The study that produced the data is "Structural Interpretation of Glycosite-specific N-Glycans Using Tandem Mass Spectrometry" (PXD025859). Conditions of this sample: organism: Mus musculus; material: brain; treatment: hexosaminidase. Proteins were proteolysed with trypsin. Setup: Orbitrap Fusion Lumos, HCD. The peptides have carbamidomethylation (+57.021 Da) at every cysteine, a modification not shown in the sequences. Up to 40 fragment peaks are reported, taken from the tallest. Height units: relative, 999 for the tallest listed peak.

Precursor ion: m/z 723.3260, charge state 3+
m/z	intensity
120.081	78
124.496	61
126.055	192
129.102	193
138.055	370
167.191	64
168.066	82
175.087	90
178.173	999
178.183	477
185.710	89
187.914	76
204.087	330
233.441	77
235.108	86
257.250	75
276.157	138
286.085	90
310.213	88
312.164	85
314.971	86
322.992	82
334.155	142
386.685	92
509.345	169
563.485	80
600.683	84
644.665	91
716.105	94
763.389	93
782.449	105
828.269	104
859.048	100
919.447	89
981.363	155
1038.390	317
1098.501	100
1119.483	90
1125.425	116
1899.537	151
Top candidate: KAPLVASDSSSSGGSDSEDDEK 90%
Elemental formula: C85H138N24O42 | Precursor mass error: +7.4 ppm | Intensity explained: 20% | Cleavages seen: 6 of 21 | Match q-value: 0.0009 | Protein: Serine/threonine-protein phosphatase 6 regulatory subunit 2 (Ppp6r2, Q8R3Q2) | Species: Mus musculus | Precursor neutral mass: 2166.956 Da | Stretches of unproven order: K1-V5, A6-D8, G14-D20, E21-K22
Peaks accounted for: 276.157 = y2; 981.363 = y9; 1038.390 = y10; 1125.425 = y11; 509.345 = b5; 782.449 = b8; 129.102 = y1-18